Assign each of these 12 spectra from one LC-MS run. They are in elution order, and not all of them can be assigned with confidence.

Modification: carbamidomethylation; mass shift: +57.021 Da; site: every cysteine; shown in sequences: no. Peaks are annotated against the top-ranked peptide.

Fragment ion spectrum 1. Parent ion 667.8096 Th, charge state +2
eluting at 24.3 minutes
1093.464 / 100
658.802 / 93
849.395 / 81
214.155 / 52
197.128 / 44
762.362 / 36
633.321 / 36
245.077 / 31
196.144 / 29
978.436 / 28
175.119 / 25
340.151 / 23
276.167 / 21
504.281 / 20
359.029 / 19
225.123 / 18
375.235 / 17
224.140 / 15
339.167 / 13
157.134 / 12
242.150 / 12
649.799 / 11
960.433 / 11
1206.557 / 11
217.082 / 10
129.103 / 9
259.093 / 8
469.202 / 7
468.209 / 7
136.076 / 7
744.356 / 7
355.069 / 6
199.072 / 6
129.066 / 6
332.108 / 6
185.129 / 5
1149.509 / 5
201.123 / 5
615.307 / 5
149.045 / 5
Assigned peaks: {"y1": 175.119, "ES-H2O internal": 199.072, "a2": 214.155, "ES internal": 217.082, "b2-H2O": 224.140, "b2-NH3": 225.123, "b2": 242.150, "DE internal": 245.077, "EE internal": 259.093, "DES internal": 332.108, "b3-H2O": 339.167, "b3-NH3": 340.151, "b4-H2O": 468.209, "y4": 504.281, "y5-H2O": 615.307, "y5": 633.321, "p-H2O^2+": 658.802, "y6-H2O": 744.356, "y6": 762.362, "y7": 849.395, "y8-H2O": 960.433, "y8": 978.436, "y9": 1093.464, "y10": 1206.557}
Best hit: QLDESEEE[Methyl]VSR
ID confidence: very low, 25%
Also possible: QLDESEEEVSR[Methyl], very low, 25%
The peaks do not settle the modification site.

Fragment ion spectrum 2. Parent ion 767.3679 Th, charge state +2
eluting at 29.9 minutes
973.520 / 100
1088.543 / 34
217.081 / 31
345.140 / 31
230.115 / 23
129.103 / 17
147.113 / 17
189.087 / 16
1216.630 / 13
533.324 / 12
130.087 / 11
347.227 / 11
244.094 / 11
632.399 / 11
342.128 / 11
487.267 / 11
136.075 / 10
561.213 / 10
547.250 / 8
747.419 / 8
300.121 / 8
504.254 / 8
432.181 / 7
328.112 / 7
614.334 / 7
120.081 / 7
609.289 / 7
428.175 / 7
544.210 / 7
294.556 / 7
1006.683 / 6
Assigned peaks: {"y1-H2O": 129.103, "y1-NH3": 130.087, "y1": 147.113, "a2": 189.087, "b2": 217.081, "TQ internal": 230.115, "QD internal": 244.094, "b3-H2O": 300.121, "DPE internal": 342.128, "TQD internal": 345.140, "y3": 347.227, "b4-H2O": 428.175, "y9^2+": 487.267, "y5": 533.324, "b5": 561.213, "y6": 632.399, "y7": 747.419, "y9": 973.520, "y10": 1088.543}
Best hit: SETQDPEDVSVTVK
ID confidence: high, 99%
Share of listed intensity explained: 80%

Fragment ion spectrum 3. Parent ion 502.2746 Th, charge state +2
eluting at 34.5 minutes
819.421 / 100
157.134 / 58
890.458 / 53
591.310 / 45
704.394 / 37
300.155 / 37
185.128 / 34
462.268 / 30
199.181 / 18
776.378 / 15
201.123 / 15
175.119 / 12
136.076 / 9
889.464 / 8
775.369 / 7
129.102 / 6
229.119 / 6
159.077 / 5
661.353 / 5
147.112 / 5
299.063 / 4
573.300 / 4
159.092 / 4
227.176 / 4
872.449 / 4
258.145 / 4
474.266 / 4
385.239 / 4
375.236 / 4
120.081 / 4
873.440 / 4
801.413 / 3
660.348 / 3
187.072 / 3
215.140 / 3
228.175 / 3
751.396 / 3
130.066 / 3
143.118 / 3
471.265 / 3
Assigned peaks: {"a2": 157.134, "AD-CO internal": 159.077, "y1": 175.119, "b2": 185.128, "AD internal": 187.072, "SL internal": 201.123, "DL internal": 229.119, "b3": 300.155, "y3": 375.236, "y4": 462.268, "y5-H2O": 573.300, "y5": 591.310, "y6": 704.394, "y7-H2O": 801.413, "y7": 819.421, "y8-H2O": 872.449, "y8": 890.458}
Best hit: LADLESSLR
ID confidence: high, 99%
Share of listed intensity explained: 78%

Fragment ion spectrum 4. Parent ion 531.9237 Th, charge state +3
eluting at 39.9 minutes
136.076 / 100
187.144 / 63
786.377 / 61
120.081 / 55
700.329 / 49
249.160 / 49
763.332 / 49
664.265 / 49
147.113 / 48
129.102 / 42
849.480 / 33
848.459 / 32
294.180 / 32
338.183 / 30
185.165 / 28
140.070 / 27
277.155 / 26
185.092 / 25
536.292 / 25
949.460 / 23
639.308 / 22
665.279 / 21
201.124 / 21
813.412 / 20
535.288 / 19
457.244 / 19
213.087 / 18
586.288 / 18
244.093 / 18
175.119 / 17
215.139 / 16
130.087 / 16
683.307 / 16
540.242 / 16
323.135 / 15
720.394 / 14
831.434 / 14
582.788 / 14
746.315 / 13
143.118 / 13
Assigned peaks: -
Best hit: no peptide assigned

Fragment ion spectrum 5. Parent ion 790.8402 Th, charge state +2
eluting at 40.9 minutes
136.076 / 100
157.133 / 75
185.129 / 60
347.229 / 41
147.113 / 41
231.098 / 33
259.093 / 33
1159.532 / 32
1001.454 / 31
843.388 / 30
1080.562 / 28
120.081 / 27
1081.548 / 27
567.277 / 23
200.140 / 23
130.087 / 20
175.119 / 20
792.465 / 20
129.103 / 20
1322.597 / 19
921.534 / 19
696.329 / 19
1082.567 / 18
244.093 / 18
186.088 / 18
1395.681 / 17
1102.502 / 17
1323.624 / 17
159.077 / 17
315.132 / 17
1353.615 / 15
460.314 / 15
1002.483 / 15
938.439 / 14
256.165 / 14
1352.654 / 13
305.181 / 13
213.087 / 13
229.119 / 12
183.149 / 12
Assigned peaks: -
Best hit: unidentified

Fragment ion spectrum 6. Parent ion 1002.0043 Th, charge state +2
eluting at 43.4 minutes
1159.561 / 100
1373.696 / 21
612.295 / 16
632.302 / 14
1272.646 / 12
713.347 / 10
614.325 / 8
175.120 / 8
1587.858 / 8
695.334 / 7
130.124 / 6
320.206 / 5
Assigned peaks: {"y1": 175.120, "b7-H2O": 612.295, "y6": 632.302, "b8-H2O": 713.347, "y11": 1159.561, "y12": 1272.646, "y13": 1373.696}
Best hit: EASGATITIPSETLPGSSER
ID confidence: fairly high, 90%
Share of listed intensity explained: 84%

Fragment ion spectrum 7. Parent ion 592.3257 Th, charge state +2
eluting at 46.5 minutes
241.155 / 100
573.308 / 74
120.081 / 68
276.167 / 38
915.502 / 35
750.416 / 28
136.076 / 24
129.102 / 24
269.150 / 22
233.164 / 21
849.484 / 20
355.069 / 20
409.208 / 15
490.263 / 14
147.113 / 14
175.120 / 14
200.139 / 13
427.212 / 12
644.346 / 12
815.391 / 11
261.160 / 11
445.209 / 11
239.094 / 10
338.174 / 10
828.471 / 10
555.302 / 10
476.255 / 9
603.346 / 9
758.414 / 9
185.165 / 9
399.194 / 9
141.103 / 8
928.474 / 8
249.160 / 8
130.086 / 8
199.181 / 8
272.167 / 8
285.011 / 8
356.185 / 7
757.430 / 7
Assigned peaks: {"y1-H2O": 129.102, "y1-NH3": 130.086, "y1": 147.113, "a2": 241.155, "b2": 269.150, "b3-H2O": 338.174, "b3": 356.185, "b4-H2O": 409.208, "y4": 476.255, "y5-H2O": 555.302, "y5": 573.308, "y6": 644.346, "y7": 757.430, "y8": 828.471, "y9": 915.502}
Best hit: [Delta:H(2)C(2)]-EISALAPPTMK
ID confidence: fairly high, 85%
Share of listed intensity explained: 47%

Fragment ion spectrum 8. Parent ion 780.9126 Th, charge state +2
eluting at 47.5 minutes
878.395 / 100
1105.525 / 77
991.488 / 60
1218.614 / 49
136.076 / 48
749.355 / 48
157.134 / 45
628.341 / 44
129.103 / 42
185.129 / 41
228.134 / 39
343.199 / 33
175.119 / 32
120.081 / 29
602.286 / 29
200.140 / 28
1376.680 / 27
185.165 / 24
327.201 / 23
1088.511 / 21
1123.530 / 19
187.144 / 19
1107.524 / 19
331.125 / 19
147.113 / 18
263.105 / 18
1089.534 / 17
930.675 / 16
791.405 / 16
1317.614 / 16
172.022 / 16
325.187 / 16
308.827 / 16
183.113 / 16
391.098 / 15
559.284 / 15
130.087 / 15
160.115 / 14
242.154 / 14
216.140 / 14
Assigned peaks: -
Best hit: unknown

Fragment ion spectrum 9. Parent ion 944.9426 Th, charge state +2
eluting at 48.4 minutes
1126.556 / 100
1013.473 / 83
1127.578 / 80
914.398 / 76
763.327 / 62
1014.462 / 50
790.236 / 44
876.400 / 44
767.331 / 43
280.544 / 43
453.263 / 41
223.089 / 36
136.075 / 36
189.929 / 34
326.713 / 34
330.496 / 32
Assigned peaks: -
Best hit: no confident match

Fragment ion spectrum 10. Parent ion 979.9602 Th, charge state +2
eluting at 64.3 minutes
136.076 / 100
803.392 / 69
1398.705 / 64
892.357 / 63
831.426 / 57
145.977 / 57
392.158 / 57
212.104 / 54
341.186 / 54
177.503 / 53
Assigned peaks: -
Best hit: no reliable match

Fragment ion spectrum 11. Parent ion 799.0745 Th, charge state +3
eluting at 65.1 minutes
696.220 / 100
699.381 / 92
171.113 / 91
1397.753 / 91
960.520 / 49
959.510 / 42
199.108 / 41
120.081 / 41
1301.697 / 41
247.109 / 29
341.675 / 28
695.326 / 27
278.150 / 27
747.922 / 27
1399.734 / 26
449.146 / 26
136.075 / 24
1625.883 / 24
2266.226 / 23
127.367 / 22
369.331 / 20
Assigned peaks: {"imm F": 120.081, "b2": 171.113, "y2": 278.150, "y8": 960.520}
Best hit: IGALCSKAEFKDN[Deamidated]QDNVLIMK
ID confidence: low, 40%
Also possible: IGALCSKAEFKDNQDN[Deamidated]VLIMK, very low, 5%; IGALCSKAEFKDNQDNVLIMK selected as M+1, very low, 5%
A deamidated peptide is hard to tell from a heavier isotope of the unmodified one.

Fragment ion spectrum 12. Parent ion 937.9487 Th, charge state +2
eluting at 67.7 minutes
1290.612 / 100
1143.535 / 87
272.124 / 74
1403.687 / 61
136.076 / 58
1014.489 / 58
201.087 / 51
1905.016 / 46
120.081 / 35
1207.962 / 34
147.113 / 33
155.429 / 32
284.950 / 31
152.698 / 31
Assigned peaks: {"imm F": 120.081, "b2": 201.087, "b3": 272.124, "y8": 1014.489, "y9": 1143.535, "y10": 1290.612, "y11": 1403.687}
Best hit: EAAEALFESLFFSEER
ID confidence: fairly high, 90%
Share of listed intensity explained: 64%

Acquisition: Sample details: organism: Turritopsis sp; material: early stolon; treatment: mechanical injury. Enzymatic digestion was performed using trypsin. Tandem mass spectra were obtained on LTQ Orbitrap by means of HCD fragmentation.